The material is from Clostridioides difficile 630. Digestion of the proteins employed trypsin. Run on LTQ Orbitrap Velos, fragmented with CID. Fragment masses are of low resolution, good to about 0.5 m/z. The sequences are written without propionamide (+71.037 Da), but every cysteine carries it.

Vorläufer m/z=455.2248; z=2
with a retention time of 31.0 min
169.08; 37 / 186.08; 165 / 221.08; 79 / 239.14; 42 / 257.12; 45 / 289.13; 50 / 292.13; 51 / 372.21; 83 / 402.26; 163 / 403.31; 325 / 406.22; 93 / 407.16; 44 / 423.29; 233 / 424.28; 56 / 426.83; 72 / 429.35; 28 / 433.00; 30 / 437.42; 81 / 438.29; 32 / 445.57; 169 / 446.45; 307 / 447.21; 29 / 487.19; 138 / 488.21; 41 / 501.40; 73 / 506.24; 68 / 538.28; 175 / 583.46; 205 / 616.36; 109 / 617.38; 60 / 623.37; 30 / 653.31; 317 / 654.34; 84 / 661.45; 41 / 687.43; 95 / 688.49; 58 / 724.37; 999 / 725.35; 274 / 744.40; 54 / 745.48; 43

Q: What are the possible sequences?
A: GKADDFTR
Match probability: 0.99

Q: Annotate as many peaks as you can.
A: {"724.37": "y6", "653.31": "y5", "446.45": "precursor-H2O++", "725.35": "y6 isotope", "423.29": "y3", "538.28": "y4", "186.08": "b2", "487.19": "b5", "616.36": "b6-H2O", "406.22": "y3-NH3", "654.34": "y5 isotope", "372.21": "b4", "426.83": "y7++", "424.28": "y3 isotope", "257.12": "b3", "239.14": "b3-H2O", "488.21": "b5 isotope", "169.08": "b2-NH3"}